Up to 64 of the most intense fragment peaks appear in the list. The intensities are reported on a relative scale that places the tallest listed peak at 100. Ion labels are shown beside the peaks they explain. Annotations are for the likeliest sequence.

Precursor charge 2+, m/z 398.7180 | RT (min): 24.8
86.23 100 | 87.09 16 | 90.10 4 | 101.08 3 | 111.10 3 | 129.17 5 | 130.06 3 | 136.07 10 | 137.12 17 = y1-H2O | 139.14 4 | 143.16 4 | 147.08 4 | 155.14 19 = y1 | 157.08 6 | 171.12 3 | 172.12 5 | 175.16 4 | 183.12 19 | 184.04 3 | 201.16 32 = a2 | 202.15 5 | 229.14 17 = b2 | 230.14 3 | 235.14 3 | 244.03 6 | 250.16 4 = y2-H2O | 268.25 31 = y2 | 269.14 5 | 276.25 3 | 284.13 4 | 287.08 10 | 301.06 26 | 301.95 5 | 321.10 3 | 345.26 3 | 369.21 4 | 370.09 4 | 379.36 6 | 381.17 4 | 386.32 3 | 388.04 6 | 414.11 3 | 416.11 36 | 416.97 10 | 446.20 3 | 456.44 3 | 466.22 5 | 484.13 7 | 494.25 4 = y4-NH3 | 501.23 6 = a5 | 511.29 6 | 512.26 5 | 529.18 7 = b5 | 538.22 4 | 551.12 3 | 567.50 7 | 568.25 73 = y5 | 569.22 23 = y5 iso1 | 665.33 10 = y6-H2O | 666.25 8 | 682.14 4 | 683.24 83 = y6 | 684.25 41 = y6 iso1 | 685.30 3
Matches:
1) LDGNEIK[Label:13C(6)15N(2)] (near certain)
Elemental formula: C27[13C]6H57N7[15N]2O13
Monoisotopic mass: 795.4218 Da
Intensity explained: 48%
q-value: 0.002
Measured neutral mass: 795.421 Da
Order not fixed by the main ion series: G3-E5

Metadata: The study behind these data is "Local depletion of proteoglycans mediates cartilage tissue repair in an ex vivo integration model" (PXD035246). This one is from Sus scrofa domesticus. Porcine articular cartilage explants were injured (cut) or left uninjured and cultured to study how damaged cartilage surfaces integrate. Newly synthesized proteins were labelled by pulsed SILAC (heavy arginine and lysine for 7 days after a light pre-culture) and the integration tissue was analysed by proteomics. Conditions of this sample: material: articular cartilage explant; medium: SILAC DMEM with 10% dialyzed FBS, heavy arginine and lysine. Digestion was done with trypsin. Spectra were acquired by HCD fragmentation; the instrument was Orbitrap Fusion Lumos. Fragment tolerance: 0.5 m/z.